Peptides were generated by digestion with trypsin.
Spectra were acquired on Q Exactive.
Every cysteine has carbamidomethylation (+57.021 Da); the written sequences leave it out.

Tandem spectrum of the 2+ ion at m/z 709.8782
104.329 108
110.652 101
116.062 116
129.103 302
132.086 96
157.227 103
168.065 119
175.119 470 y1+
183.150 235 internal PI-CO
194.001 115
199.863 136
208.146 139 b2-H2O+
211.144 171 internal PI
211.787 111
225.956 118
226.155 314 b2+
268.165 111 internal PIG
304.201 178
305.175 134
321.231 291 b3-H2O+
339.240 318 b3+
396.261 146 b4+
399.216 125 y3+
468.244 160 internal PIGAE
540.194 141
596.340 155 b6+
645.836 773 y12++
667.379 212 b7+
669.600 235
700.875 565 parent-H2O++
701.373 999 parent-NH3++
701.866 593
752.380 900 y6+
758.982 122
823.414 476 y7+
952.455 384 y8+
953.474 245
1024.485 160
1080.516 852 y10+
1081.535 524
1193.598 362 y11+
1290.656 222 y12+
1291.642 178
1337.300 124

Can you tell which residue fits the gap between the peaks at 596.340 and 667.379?
The spacing comes out at 71.039. That corresponds to alanine (A), residue mass 71.037.

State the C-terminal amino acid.
Arginine, i.e. R.

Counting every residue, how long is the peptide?
Its length is 13 residues.

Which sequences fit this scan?
KPIGAEAPQQSHR, probability 99%